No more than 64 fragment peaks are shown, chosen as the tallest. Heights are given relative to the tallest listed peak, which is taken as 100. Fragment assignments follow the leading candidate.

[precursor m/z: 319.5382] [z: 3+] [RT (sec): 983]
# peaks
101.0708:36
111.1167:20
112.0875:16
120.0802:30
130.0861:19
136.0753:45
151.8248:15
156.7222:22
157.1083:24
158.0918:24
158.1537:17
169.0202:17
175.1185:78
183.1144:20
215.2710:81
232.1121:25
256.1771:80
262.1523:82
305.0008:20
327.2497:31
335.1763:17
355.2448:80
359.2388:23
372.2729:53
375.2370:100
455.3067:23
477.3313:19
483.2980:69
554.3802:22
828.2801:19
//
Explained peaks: 175.1185: y1 +R, 262.1523: y2 +S, 375.2370: y3 +L, 256.1771: b2 +RV, 355.2448: b3 +V, 483.2980: b4 +Q, 157.1083: y1-H2O, 158.0918: y1-NH3, 120.0802: b2-NH3 2+, 327.2497: a3, 455.3067: a4, 101.0708: imm(Q), 112.0875: imm(R-NH3)
Putative peptide: RVVQVLSR
Confidence: 0.99
Calculated mass: 955.5927 Da
Precursor mass error: +0.1 ppm
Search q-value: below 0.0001
Source protein: Chaperone protein ClpB (clpB, P9WPD1)
Protein positions: 189-196
Species: Mycobacterium tuberculosis
Measured neutral mass: 955.593 Da

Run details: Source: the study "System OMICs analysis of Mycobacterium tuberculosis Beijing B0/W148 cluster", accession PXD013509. Material from Mycobacterium tuberculosis was analysed. Proteogenomic and multi-omics characterisation of Mycobacterium tuberculosis strain RUS_B0, a representative of the Beijing B0/W148 cluster, compared with reference strain H37Rv. Label-free proteomics of cultured cells was combined with genome and RNA-seq data to find expression differences, correct gene start sites and identify new genes; the H37Rv proteome came from a separate dataset. Recorded for this sample: material: cells; medium: Middlebrook 7H9 with OADC; extract: whole-cell lysate, in-gel trypsin digest. Digestion: trypsin. Note that the instrument was Q Exactive.